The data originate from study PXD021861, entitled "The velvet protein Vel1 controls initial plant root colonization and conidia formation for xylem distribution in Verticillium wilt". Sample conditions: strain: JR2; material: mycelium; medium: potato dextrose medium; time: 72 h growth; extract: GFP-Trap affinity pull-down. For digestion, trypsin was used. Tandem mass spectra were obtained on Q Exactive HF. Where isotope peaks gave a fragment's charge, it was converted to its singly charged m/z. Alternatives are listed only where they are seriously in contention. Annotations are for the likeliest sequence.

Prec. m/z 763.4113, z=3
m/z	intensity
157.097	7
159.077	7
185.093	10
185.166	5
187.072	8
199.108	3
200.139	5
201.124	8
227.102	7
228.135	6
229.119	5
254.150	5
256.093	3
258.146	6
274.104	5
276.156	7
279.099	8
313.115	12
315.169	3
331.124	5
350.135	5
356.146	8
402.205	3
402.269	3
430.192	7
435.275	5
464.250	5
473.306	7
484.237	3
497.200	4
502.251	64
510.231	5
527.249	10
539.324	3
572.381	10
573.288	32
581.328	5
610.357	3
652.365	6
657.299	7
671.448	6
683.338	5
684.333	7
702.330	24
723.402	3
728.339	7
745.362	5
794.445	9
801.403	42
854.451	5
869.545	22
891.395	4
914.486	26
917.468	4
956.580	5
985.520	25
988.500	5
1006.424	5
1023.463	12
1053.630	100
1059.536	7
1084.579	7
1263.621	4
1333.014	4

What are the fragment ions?
- 402.269: y4
- 473.306: y5
- 572.381: y6
- 671.448: y7
- 869.545: y9
- 435.275: y9(2+)
- 956.580: y10
- 1053.630: y11
- 228.135: b2
- 527.249: b5
- 745.362: b7
- 1023.463: b9
- 510.231: b5-NH3
- 657.299: b6-NH3
- 728.339: b7-NH3
- 891.395: b8-NH3
- 1006.424: b9-NH3
- 200.139: a2
- 350.135: int. AYD
- 497.200: int. FAYD
- 581.328: int. PSPTVV

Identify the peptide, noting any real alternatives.
NLNNAFAYDLVPSPTVVAAALK
Posterior probability: 0.99
Close rivals: none in contention

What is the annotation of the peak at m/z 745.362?
That's b7 at m/z 745.362, in other words the first 7 residues (NLNNAFA), charge 1+.